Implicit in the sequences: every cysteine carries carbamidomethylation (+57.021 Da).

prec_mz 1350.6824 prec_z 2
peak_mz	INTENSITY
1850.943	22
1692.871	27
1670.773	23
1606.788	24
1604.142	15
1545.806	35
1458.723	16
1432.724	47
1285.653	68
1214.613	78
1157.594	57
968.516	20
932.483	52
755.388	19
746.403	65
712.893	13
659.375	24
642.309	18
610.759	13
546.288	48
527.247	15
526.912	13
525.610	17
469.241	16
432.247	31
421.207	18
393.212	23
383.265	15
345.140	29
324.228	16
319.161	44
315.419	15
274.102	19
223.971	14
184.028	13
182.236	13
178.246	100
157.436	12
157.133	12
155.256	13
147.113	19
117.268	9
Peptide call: YSIGLGSTASAFLFAGPQWSINIGDK (confidence 99%)
Elemental formula: C125H186N30O37; Monoisotopic mass: 2699.3595 Da; Error: -3.4 ppm; Neutral mass: 2699.350 Da
Fragment annotation: 147.113 y1; 319.161 y3; 393.212 a4; 421.207 b4; 432.247 y4; 546.288 y5; 659.375 y6; 746.403 y7; 932.483 y8; 1157.594 y10; 1214.613 y11; 1285.653 y12; 1432.724 y13; 1545.806 y14; 1692.871 y15; 1850.943 y17

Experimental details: The sample was sourced from Prevotella intermedia ATCC 25611 = DSM 20706. Conditions of this sample: strain: ATCC 25611. Protease used: trypsin. Tandem mass spectra were obtained on Orbitrap Fusion Lumos.